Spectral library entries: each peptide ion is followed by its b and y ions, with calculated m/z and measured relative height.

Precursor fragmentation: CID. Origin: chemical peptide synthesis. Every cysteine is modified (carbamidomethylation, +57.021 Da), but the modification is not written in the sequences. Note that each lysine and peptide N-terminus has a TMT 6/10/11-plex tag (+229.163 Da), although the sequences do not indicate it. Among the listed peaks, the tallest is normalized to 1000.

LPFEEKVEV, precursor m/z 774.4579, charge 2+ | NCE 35
343.254:390 = b1
587.375:40 = b3
601.863:160 = b6²⁺
603.334:80 = y8²⁺
651.397:260 = b7²⁺
703.455:100 = y4
716.418:660 = b4
832.498:100 = y5
845.461:60 = b5
961.540:50 = y6
1108.609:30 = y7
1205.661:1000 = y8

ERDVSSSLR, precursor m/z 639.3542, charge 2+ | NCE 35
288.203:8 = y2
359.213:30 = b1
375.235:8 = y3
408.724:3 = b5²⁺
452.240:3 = b6²⁺
460.251:83 = y8²⁺
462.267:13 = y4
495.756:23 = b7²⁺
515.314:48 = b2
549.299:15 = y5
552.298:50 = b8²⁺
630.341:1000 = b3
648.367:163 = y6
729.409:10 = b4
763.394:80 = y7
816.441:15 = b5
903.473:8 = b6
919.496:18 = y8
990.505:13 = b7
1103.589:88 = b8

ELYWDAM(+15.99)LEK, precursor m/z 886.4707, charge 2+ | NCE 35
359.213:210 = b1
376.276:220 = y1
472.297:240 = b2
505.318:100 = y2
618.402:140 = y3
635.360:390 = b3
765.438:60 = y4
821.440:180 = b4
836.475:590 = y5
936.466:1000 = b5
951.502:150 = y6
1007.504:130 = b6
1137.581:220 = y7
1154.539:70 = b7
1267.623:50 = b8
1300.645:150 = y8
1396.666:150 = b9
1413.729:110 = y9

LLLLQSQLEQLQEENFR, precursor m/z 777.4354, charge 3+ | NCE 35
322.187:308 = y2
343.254:51 = b1
436.230:564 = y3
456.338:128 = b2
468.233:26 = y7²⁺
532.262:77 = y8²⁺
565.273:692 = y4
569.422:1000 = b3
596.783:77 = y9²⁺
653.325:103 = y10²⁺
682.506:359 = b4
694.315:821 = y5
717.355:51 = y11²⁺
760.871:103 = y12²⁺
810.565:590 = b5
822.374:949 = y6
824.900:154 = y13²⁺
897.597:103 = b6
935.458:359 = y7
937.984:77 = y15²⁺
1025.656:359 = b7
1063.517:231 = y8
1138.740:256 = b8
1192.559:205 = y9
1267.782:179 = b9
1305.643:51 = y10
1395.841:77 = b10
1508.925:103 = b11

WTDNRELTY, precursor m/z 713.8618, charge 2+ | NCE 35
283.129:10 = y2
416.250:40 = b1
451.738:30 = b5²⁺
516.259:60 = b6²⁺
517.297:30 = b2
572.801:60 = b7²⁺
623.325:180 = b8²⁺
632.324:1000 = b3
746.367:20 = b4
795.400:690 = y6
910.427:10 = y7
1011.474:70 = y8
1144.595:10 = b7

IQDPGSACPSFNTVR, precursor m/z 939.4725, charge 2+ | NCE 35
343.254:60 = b1
471.313:80 = b2
489.278:20 = y4
586.340:770 = b3
740.414:10 = b5
820.431:70 = y7
827.446:20 = b6
898.483:30 = b7
980.462:40 = y8
1051.499:30 = y9
1058.514:70 = b8
1138.531:20 = y10
1195.552:20 = y11
1242.599:10 = b10
1292.605:1000 = y12
1389.667:20 = b11
1407.632:30 = y13
1503.710:10 = b12
1535.691:60 = y14
1703.826:20 = b14

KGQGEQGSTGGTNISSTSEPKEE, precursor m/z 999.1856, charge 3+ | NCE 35
386.758:30 = b3²⁺
415.268:10 = b4²⁺
479.790:90 = b5²⁺
543.819:90 = b6²⁺
572.330:70 = b7²⁺
587.428:70 = b1
615.846:110 = b8²⁺
634.361:30 = y3
644.450:60 = b2
666.370:120 = b9²⁺
694.880:90 = b10²⁺
723.391:100 = b11²⁺
731.414:1000 = y4
772.508:70 = b3
773.915:170 = b12²⁺
804.402:10 = y13²⁺
829.530:30 = b4
830.936:750 = b13²⁺
832.912:30 = y14²⁺
860.456:150 = y5
883.436:20 = y15²⁺
887.478:630 = b14²⁺
926.952:10 = y16²⁺
930.994:270 = b15²⁺
947.488:370 = y6
958.572:130 = b5
974.510:70 = b16²⁺
1025.034:100 = b17²⁺
1048.536:230 = y7
1068.550:130 = b18²⁺
1086.631:120 = b6
1133.072:710 = b19²⁺
1135.568:350 = y8
1143.652:60 = b7
1181.598:10 = b20²⁺
1205.064:70 = y22²⁺
1222.600:780 = y9
1230.684:80 = b8
1331.732:60 = b9
1335.684:110 = y10
1388.753:50 = b10
1445.775:40 = b11
1449.727:90 = y11
1546.823:30 = b12
1550.775:20 = y12
1607.796:20 = y13
1660.865:20 = b13
1664.818:40 = y14
1765.865:10 = y15
1773.950:10 = b14

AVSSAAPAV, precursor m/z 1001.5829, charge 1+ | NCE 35
301.207:60 = b1
400.276:170 = b2
487.308:150 = b3
574.340:350 = b4
645.377:1000 = b5
716.414:490 = b6
813.467:70 = b7
884.504:390 = b8

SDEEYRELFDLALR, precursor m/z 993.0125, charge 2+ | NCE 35
359.240:30 = y3
432.229:140 = b2
472.324:850 = y4
561.272:60 = b3
569.764:10 = b7²⁺
587.351:20 = y5
648.359:100 = y10²⁺
690.314:150 = b4
699.841:10 = b9²⁺
712.880:30 = y11²⁺
734.420:60 = y6
757.354:120 = b10²⁺
777.402:400 = y12²⁺
813.896:30 = b11²⁺
834.915:50 = y13²⁺
847.504:150 = y7
849.415:120 = b12²⁺
853.378:30 = b5
905.957:150 = b13²⁺
976.546:140 = y8
1009.479:30 = b6
1132.647:10 = y9
1138.521:60 = b7
1251.605:20 = b8
1295.711:100 = y10
1398.674:40 = b9
1424.753:50 = y11
1513.701:1000 = b10
1553.796:70 = y12
1626.785:60 = b11
1697.822:20 = b12
1810.906:110 = b13

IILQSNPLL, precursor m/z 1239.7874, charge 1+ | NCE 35
456.282:110 = y4
569.422:160 = b3
671.372:10 = y6
697.481:280 = b4
784.513:300 = b5
897.540:60 = y8
898.556:1000 = b6
995.609:100 = b7
1108.693:460 = b8

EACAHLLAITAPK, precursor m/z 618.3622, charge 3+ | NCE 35
376.276:67 = y1
399.692:133 = b5²⁺
456.234:278 = b6²⁺
473.328:1000 = y2
512.776:211 = b7²⁺
544.366:233 = y3
548.295:989 = b8²⁺
590.281:78 = b3
596.884:67 = y9²⁺
604.837:544 = b9²⁺
645.413:400 = y4
655.360:289 = b10²⁺
661.318:22 = b4
690.879:333 = b11²⁺
739.405:22 = b12²⁺
758.497:144 = y5
798.377:22 = b5
829.534:100 = y6
911.461:11 = b6
942.619:44 = y7

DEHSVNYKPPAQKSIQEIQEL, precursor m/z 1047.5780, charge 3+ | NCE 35
345.197:136 = b1
389.203:23 = y3
456.225:11 = b6²⁺
474.240:91 = b2
611.299:91 = b3
631.330:11 = y5
698.331:80 = b4
716.385:1000 = b8²⁺
722.914:23 = y10²⁺
759.388:11 = y6
764.912:34 = b9²⁺
797.399:80 = b5
848.957:34 = b11²⁺
855.485:216 = y13²⁺
872.472:23 = y7
911.442:136 = b6
912.986:148 = b12²⁺
959.504:34 = y8
1034.114:23 = y14²⁺
1074.505:102 = b7
1091.615:205 = b13²⁺
1115.646:68 = y15²⁺
1135.131:68 = b14²⁺
1172.667:114 = y16²⁺
1191.673:102 = b15²⁺
1222.202:45 = y17²⁺
1255.702:80 = b16²⁺
1265.718:102 = y18²⁺
1316.762:45 = y9
1320.224:148 = b17²⁺
1334.247:68 = y19²⁺
1376.766:114 = b18²⁺
1398.768:159 = y20²⁺
1431.763:216 = b8
1440.795:11 = b19²⁺
1444.821:23 = y10
1515.858:11 = y11
1612.911:34 = y12
1709.964:284 = y13

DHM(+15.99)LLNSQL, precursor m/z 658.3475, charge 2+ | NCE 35
260.160:30 = y2
345.197:20 = b1
347.193:50 = y3
371.691:40 = b4²⁺
428.233:50 = b5²⁺
461.235:80 = y4
482.256:60 = b2
485.255:310 = b6²⁺
486.253:20 = y8²⁺
528.771:200 = b7²⁺
574.320:60 = y5
592.800:1000 = b8²⁺
629.291:60 = b3
687.404:30 = y6
742.376:100 = b4
834.439:30 = y7
855.460:320 = b5
969.503:180 = b6
971.498:40 = y8
1056.535:100 = b7

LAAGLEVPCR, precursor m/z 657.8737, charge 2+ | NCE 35
343.254:260 = b1
414.291:280 = b2
415.713:40 = y7²⁺
432.202:210 = y3
485.328:180 = b3
486.750:40 = y9²⁺
531.271:810 = y4
542.350:260 = b4
773.397:50 = y6
784.477:1000 = b6
830.419:280 = y7
883.545:530 = b7
901.456:300 = y8
972.493:520 = y9
1140.628:50 = b9